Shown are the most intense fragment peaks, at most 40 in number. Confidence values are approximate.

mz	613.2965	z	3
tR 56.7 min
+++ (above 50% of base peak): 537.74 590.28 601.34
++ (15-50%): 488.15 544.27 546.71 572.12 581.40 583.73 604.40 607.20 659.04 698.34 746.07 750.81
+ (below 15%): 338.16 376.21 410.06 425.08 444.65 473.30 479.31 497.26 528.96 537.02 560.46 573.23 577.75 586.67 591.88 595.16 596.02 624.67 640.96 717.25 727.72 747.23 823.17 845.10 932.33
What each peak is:
y2: 338.16
y3: 425.08
b7-H2O 2+: 444.65
b8-H2O 2+: 488.15
b8 2+: 497.26
b9-H2O 2+: 537.74
b9 2+: 546.71
y4: 572.12
y4 iso1: 573.23
b10-H2O 2+: 581.40
b10 2+: 590.28
parent-H2O 3+: 607.20
b11-H2O 2+: 624.67
y5: 659.04
b12-H2O 2+: 698.34
y6: 746.07
y6 iso1: 747.23
b13 2+: 750.81
b14-H2O 2+: 823.17
y7: 845.10
y8: 932.33
Interpretation: (+229.16)-TQTGDSSSVSSFSYR, 99%
Formula: C74[13C]4H121N20[15N]O30
Monoisotopic mass: 1836.8693 Da
Intensity explained: 62%
Cleavages seen: 7 of 14
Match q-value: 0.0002
Source protein: GRIP1-associated protein 1 (Gripap1, Q8VD04)
Protein's organism: Mus musculus
Observed mass: 1836.868 Da

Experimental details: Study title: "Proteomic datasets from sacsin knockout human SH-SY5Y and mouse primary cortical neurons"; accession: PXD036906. The specimen is from Mus musculus. Peptides were produced with trypsin as the protease. Fragmentation method: CID. Fragment m/z values are accurate only to about 0.5.